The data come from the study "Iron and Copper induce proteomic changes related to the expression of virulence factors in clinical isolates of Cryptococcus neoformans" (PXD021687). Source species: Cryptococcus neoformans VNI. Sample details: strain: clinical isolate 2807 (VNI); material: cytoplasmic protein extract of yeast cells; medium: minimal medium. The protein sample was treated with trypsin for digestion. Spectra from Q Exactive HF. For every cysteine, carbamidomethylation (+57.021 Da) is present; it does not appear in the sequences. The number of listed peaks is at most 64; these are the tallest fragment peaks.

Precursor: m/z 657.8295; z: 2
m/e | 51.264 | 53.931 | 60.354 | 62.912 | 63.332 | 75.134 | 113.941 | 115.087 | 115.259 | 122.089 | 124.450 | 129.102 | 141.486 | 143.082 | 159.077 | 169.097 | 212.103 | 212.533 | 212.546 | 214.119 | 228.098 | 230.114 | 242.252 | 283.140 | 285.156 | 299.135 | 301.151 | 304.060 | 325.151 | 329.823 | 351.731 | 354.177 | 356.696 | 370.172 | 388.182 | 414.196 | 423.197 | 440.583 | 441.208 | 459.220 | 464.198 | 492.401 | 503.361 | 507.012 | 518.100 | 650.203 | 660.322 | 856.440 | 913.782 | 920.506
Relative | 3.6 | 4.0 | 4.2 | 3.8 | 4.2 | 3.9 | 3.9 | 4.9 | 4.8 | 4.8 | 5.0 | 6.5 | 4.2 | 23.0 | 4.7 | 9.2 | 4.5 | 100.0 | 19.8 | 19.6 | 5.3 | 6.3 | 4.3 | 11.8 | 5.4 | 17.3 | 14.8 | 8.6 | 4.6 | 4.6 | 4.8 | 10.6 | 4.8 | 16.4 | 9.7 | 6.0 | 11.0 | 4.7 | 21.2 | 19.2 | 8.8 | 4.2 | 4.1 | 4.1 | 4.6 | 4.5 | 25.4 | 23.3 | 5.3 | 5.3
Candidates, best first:
1) AAASSAPVPVSDDK [0.99]
Theoretical neutral mass: 1313.6463 Da
Intensity explained: 41%
Backbone bonds with an ion: 7 of 13
Source protein: Uncharacterized protein (CNAG_00534, J9VH15)
Protein's organism: Cryptococcus neoformans
Ions assigned:
  464.198 y4+
  660.322 y6+
  856.440 y8+
  143.082 b2+
  214.119 b3+
  301.151 b4+
  388.182 b5+
  459.220 b6+
  129.102 y1-H2O+
  283.140 b4-H2O+
  370.172 b5-H2O+
  441.208 b6-H2O+
  115.087 a2+
  212.103 internal AAS-H2O
  230.114 internal AAS